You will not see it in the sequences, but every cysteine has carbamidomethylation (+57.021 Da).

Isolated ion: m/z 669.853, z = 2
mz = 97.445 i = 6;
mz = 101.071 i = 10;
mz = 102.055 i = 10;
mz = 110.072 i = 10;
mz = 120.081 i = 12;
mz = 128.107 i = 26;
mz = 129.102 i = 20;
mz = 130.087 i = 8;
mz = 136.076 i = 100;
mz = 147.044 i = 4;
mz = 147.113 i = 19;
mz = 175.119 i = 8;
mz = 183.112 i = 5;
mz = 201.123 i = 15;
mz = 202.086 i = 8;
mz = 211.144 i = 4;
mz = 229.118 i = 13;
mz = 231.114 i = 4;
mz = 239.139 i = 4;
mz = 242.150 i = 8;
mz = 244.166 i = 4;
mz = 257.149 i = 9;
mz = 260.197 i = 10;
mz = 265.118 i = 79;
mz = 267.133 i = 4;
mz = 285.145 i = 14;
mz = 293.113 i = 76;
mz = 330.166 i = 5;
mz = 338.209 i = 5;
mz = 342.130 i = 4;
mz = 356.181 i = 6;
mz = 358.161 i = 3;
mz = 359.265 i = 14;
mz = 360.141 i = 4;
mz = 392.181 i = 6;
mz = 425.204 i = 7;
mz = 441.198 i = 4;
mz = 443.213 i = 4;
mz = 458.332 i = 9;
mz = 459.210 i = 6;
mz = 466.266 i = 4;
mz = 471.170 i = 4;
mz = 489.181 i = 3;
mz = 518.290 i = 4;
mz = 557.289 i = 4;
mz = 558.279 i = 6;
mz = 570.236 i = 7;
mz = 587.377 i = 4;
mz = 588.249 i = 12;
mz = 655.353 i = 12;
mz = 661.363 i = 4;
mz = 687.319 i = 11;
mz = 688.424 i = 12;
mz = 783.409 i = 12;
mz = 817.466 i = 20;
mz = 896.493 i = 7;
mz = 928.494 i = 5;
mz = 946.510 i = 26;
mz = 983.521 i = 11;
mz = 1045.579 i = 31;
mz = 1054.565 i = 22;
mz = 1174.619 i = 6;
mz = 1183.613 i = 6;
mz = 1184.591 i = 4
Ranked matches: {"[Acetyl]-IEASLQHEITR": 0.80, "other": 0.20}
Precursor neutral mass: 1337.691 Da
Peak annotations:
175.119  y1
518.290  y4
655.353  y5
783.409  y6
896.493  y7
983.521  y8
1054.565  y9
1183.613  y10
285.145  b2
356.181  b3
443.213  b4
267.133  b2-H2O
425.204  b4-H2O
128.107  a1
257.149  a2
101.071  imm. Q
102.055  imm. E
110.072  imm. H
Probably mixed in: YEVEETEVVIK [z=2] - y1 147.113, y2 260.197, b2 293.113, y3 359.265, b3 392.181, y4 458.332, y5 587.377, y6 688.424, y7 817.466, y8 946.510, y9 1045.579, y10 1174.619

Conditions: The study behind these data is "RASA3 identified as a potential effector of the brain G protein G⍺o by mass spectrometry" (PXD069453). The origin of the sample is Mus musculus. Experimental condition: material: whole brain lysate immunoprecipitate; treatment: anti-Gαo IP, GTPγS; dose: 100 µM nucleotide; extract: gel plug in-gel tryptic digest. Proteins were proteolysed with trypsin. Instrument: Q Exactive Plus; fragmentation: HCD.